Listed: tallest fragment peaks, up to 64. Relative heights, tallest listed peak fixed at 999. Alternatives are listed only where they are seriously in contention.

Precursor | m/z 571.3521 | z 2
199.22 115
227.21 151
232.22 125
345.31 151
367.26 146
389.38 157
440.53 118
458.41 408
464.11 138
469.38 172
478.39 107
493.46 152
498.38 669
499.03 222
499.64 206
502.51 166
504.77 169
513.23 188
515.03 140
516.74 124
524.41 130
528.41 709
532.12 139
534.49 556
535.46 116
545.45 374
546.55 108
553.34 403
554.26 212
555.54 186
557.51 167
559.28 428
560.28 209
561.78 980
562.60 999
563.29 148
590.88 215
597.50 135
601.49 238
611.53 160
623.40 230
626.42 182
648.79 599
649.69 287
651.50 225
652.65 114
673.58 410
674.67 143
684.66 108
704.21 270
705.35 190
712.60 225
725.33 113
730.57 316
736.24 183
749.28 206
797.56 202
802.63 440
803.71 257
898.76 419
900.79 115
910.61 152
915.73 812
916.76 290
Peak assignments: 232.22 [y2], 345.31 [y3], 458.41 [y4], 545.45 [y5], 673.58 [y6], 802.63 [y7], 915.73 [y8], 515.03 [y9++], 227.21 [b2], 469.38 [b4], 597.50 [b5], 684.66 [b6], 797.56 [b7], 910.61 [b8], 562.60 [precursor-H2O++], 546.55 [y5 13C], 674.67 [y6 13C], 803.71 [y7 13C], 916.76 [y8 13C]
Peptide call: LLIEQSILGR, 99%
PTMs: none; Theoretical neutral mass: 1140.6867 Da; Error: +2.6 ppm; Bond coverage: 8 of 9; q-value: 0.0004; Precursor neutral mass: 1140.690 Da; Stretches of unproven order: G9-R10

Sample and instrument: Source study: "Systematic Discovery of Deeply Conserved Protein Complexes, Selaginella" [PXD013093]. Source organism: Selaginella moellendorffii. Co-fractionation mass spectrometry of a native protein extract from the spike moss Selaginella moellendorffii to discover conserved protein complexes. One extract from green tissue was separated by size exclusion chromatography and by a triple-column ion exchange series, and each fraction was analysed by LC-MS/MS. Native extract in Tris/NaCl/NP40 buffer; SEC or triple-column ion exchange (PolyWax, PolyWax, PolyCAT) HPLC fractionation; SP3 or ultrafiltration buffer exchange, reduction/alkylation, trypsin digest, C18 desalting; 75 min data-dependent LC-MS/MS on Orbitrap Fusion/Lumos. Conditions of this sample: run type: fraction series; material: green tissue; extract: native protein extract, size exclusion chromatography; fraction: SEC fraction 06. The proteins underwent trypsin digestion. Spectra were acquired on Orbitrap Fusion Lumos. Fragment m/z values are accurate only to about 0.5.